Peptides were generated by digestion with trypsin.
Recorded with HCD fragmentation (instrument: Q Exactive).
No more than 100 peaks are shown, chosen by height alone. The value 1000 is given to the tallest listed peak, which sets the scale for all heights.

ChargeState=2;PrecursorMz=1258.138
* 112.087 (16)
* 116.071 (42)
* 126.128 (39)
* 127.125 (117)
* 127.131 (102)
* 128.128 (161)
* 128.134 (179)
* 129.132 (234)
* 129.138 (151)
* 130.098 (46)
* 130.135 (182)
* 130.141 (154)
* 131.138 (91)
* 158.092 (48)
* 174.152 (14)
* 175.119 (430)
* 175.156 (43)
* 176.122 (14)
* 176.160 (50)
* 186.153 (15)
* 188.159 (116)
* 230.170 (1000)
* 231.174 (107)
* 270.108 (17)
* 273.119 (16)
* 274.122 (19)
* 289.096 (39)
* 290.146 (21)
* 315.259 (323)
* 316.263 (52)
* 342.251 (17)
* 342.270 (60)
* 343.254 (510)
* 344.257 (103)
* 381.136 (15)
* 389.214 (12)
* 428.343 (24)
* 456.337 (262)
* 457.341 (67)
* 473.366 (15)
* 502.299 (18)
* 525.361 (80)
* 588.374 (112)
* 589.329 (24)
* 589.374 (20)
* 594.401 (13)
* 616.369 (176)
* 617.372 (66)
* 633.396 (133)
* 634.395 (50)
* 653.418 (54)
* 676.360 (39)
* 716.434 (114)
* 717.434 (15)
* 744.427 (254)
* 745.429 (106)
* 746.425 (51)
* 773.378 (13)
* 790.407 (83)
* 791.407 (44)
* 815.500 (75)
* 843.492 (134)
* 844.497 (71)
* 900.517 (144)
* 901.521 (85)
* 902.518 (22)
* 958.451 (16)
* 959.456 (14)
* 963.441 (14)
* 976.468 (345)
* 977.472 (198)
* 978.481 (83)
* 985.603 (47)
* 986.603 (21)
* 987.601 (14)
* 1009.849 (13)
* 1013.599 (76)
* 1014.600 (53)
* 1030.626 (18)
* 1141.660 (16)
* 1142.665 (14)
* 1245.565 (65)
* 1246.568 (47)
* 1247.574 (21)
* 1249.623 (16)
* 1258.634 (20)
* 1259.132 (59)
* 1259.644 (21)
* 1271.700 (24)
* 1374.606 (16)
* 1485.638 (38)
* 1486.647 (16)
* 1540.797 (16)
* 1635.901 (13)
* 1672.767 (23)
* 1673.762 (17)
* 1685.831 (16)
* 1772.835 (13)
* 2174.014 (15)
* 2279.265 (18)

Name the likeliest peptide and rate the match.
(+229.16)-ILC(+57.02)QVGLQEGPDGENSSLVDR, 0.99

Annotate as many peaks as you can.
112.087 imm R-NH3
126.128 reporter ion
127.125 reporter ion
127.131 reporter ion
128.128 reporter ion
128.134 reporter ion
129.132 reporter ion
129.138 reporter ion
130.135 reporter ion
130.141 reporter ion
131.138 reporter ion
158.092 y1-NH3
175.119 y1
176.122 y1 isotope
230.170 whole tag
231.174 whole tag isotope
270.108 internal-GPD
273.119 y2-NH3
274.122 internal-LC(+57.02)
289.096 internal-C(+57.02)Q
290.146 y2
315.259 a1
316.263 a1 isotope
343.254 b1
344.257 b1 isotope
389.214 y3
428.343 a2
456.337 b2
457.341 b2 isotope
502.299 y4
588.374 a3
589.329 y5
589.374 a3 isotope
616.369 b3
617.372 b3 isotope
676.360 y6
716.434 a4
717.434 a4 isotope
744.427 b4
745.429 b4 isotope
773.378 y7-NH3
790.407 y7
791.407 y7 isotope
815.500 a5
843.492 b5
844.497 b5 isotope
900.517 b6
901.521 b6 isotope
902.518 b6 2nd isotope
958.451 y9-H2O
959.456 y9-H2O isotope
976.468 y9
977.472 y9 isotope
978.481 y9 2nd isotope
985.603 a7
986.603 a7 isotope
987.601 a7 2nd isotope
1013.599 b7
1014.600 b7 isotope
1141.660 b8
1142.665 b8 isotope
1245.565 y12
1246.568 y12 isotope
1247.574 y12 2nd isotope
1249.623 prec-NH3++
1374.606 y13
1485.638 y14-NH3
1486.647 y14-NH3 isotope
1672.767 y16
1673.762 y16 isotope

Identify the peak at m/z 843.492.
The peak at m/z 843.492 comes from b5, that is, the first 5 residues (ILCQV), charge 1+.

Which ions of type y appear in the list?
y1, y2, y3, y4, y5, y6, y7, y9, y12, y13 and y16.